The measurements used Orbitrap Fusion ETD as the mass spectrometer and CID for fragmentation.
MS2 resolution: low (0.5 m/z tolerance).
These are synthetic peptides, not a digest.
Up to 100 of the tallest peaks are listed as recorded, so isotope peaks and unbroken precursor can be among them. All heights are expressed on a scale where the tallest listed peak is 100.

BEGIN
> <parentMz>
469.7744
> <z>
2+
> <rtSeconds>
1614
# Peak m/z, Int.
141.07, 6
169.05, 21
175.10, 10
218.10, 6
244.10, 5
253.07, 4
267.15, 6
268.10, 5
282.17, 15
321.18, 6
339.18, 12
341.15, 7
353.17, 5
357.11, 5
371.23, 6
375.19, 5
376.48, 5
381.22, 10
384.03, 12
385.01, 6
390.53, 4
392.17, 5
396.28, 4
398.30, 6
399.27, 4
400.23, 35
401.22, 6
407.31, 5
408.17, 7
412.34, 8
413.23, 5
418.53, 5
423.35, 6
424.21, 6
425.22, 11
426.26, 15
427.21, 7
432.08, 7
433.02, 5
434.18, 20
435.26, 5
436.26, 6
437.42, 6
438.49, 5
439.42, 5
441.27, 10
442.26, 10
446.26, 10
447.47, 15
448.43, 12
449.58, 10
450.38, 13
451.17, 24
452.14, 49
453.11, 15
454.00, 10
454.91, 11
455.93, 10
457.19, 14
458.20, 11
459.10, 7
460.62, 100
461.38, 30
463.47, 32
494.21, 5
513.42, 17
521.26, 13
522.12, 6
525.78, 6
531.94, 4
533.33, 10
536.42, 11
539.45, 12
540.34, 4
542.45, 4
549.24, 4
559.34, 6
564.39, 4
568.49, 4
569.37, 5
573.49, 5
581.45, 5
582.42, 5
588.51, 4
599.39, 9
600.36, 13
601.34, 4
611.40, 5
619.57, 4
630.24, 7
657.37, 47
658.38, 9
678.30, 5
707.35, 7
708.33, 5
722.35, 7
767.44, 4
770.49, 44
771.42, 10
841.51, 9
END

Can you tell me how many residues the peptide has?
It contains 10 residues.

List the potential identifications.
PALGSLPAGR - 90%

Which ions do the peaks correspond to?
141.07 is a2+ | 169.05 is b2+ | 175.10 is y1+ | 282.17 is b3+ | 321.18 is b4-H2O+ | 339.18 is b4+ | 400.23 is y4+ | 401.22 is y4+ isotope | 408.17 is b5-H2O+ | 426.26 is b5+ | 460.62 is parent-H2O++ | 513.42 is y5+ | 521.26 is b6-H2O+ | 522.12 is b6-H2O+ isotope | 539.45 is b6+ | 540.34 is b6+ isotope | 600.36 is y6+ | 601.34 is y6+ isotope | 657.37 is y7+ | 658.38 is y7+ isotope | 707.35 is b8+ | 770.49 is y8+ | 771.42 is y8+ isotope | 841.51 is y9+

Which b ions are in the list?
b2, b3, b4, b5, b6 and b8.

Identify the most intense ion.
Peak at m/z 460.62, assigned parent-H2O++: the whole peptide after loss of water.